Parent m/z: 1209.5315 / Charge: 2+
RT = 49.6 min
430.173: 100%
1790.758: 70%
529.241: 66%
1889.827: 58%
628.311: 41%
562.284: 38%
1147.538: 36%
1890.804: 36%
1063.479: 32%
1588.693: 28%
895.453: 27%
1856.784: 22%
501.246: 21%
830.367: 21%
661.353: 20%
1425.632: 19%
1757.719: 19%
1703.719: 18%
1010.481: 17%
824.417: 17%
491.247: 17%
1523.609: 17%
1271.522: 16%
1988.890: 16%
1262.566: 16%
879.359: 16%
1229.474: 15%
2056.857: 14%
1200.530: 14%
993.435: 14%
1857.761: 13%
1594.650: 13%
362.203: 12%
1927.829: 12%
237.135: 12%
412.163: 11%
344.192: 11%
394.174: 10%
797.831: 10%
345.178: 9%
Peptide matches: {"YEHVVSDYYDHDAYVAEQSK": 0.99}
Chemical formula: C108H148N26O38; Calculated monoisotopic mass: 2417.0448 Da; Bonds covered: 16 of 19; From protein: Outer membrane protein beta-barrel domain-containing protein (PBR_0800, D8E0H5); Protein positions: 481-500; Neutral mass: 2417.048 Da; Order not fixed by the main ion series: Y1-E2, Q18-K20
Explained peaks: 237.135 [int. HV], 344.192 [y_3-H2O], 345.178 [y_3-NH3], 362.203 [y_3], 412.163 [b_3-H2O], 430.173 [b_3], 491.247 [y_4], 501.246 [a_4], 529.241 [b_4], 562.284 [y_5], 628.311 [b_5], 661.353 [y_6], 797.831 [b_13++], 824.417 [y_7], 830.367 [b_7], 879.359 [b_14++], 895.453 [y_8], 993.435 [b_8], 1010.481 [y_9], 1063.479 [y_18++], 1147.538 [y_10], 1200.530 [prec-H2O++], 1262.566 [y_11], 1271.522 [b_10], 1425.632 [y_12], 1523.609 [b_12], 1588.693 [y_13], 1594.650 [b_13], 1703.719 [y_14], 1757.719 [b_14], 1790.758 [y_15], 1856.784 [b_15], 1889.827 [y_16], 1927.829 [b_16], 1988.890 [y_17], 2056.857 [b_17]

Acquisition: Derived from Segatella baroniae B14. Conditions of this sample: strain: B14; material: cells; medium: M2-B. Proteins were proteolysed with trypsin. Instrument used: Q Exactive HF. Fragmentation used: HCD.